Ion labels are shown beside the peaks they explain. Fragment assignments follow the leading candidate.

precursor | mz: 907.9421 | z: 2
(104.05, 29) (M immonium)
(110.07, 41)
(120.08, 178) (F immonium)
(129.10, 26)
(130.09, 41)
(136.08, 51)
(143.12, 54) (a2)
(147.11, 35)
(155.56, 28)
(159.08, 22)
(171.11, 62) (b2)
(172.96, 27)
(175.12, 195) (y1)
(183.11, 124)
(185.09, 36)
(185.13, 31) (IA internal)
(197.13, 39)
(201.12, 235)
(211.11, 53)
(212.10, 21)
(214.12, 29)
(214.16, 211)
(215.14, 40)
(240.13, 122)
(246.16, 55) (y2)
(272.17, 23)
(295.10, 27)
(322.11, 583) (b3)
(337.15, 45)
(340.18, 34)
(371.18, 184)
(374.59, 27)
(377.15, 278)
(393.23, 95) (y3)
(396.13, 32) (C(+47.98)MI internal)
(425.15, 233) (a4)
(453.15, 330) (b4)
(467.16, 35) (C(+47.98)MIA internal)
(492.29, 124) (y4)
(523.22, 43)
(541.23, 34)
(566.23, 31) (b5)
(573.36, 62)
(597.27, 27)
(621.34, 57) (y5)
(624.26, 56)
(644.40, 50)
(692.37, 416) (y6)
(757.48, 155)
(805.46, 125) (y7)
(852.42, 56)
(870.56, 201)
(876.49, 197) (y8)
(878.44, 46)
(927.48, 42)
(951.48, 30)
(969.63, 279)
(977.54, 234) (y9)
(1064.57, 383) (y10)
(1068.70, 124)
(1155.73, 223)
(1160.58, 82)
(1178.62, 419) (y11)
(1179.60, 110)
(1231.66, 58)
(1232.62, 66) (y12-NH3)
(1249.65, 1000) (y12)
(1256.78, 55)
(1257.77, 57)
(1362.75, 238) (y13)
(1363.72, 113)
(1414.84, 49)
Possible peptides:
#1 AVC(+47.98)MIANSTAIAEVFAR (90%)
Modified residues: trioxidation on C3 | Molecular formula: C76H127N21O26S2 | Calculated monoisotopic mass: 1813.8703 Da | Error: -0.3 ppm | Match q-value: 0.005 | Species: Trypanosoma brucei | Order not shown by the fragments: A1-V2

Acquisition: The material is from Trypanosoma brucei. Sample conditions: material: cells; time: bloodstream form. Enzymatic digestion was performed using trypsin. MS used: Q Exactive. Where isotope peaks gave a fragment's charge, it was converted to its singly charged m/z.